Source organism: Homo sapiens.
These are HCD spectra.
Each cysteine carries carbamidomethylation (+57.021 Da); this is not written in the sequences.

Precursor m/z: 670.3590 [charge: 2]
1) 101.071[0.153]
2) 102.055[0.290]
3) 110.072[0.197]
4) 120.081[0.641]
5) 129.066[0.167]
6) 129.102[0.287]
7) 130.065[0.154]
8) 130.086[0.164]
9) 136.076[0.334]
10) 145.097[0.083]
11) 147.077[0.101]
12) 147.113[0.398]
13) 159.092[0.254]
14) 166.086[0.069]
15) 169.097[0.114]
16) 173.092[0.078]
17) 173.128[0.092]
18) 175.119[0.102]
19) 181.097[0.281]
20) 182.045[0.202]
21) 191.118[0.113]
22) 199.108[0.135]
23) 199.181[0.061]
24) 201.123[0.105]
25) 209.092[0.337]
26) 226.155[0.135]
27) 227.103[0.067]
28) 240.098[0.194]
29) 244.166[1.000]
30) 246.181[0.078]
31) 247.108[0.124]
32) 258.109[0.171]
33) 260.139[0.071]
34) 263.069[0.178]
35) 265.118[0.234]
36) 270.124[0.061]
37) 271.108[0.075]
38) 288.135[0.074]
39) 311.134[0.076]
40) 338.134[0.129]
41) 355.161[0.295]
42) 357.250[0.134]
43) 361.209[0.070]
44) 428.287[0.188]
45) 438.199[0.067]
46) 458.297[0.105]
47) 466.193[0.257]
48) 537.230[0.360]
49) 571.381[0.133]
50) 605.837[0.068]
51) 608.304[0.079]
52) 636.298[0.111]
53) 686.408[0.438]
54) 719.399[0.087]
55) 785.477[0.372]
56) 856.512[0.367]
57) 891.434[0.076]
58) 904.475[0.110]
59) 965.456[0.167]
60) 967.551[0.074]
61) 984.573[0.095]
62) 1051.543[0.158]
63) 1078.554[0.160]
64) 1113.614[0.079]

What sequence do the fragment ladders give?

The neutral mass calculated from the precursor m/z 670.3590 and charge 2+ is 1338.703 Da.

y-ion series, C-terminus onward, starting at 19.018 (water plus a proton):
y1 147.113: +128.095 = K
y2 244.166: +97.053 = P
y3 357.250: +113.084 = L/I
y4 458.297: +101.047 = T
y5 571.381: +113.084 = L/I
y6 686.408: +115.027 = D
y7 785.477: +99.069 = V
y8 856.512: +71.035 = A
y9 984.573: +128.061 = Q
y10 1113.614: +129.041 = E
Gap between the last y ion and the whole peptide (MH+): 226.10 = perhaps E + P (order unknown)

These singly charged ions give only part of the sequence: <226.10>EQAVDLTLPK. L is written for L/I.

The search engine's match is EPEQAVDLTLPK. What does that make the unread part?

226.10: EP, 226.095 by calculation
Its calculated mass is 1338.703 Da, and the precursor gives 1338.703.

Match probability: 0.99
Assigned peaks: 147.113 y1 | 244.166 y2 | 357.250 y3 | 458.297 y4 | 571.381 y5 | 686.408 y6 | 785.477 y7 | 856.512 y8 | 984.573 y9 | 1113.614 y10 | 605.837 y11++ | 227.103 b2 | 129.102 y1-H2O | 130.086 y1-NH3 | 226.155 y2-H2O | 967.551 y9-NH3 | 209.092 b2-H2O | 338.134 b3-H2O | 466.193 b4-H2O | 537.230 b5-H2O | 636.298 b6-H2O | 965.456 b9-H2O | 102.055 a1 | 199.108 a2 | 240.098 internal-EQ-H2O | 258.109 internal-EQ | 355.161 internal-PEQ | 101.071 imm(Q)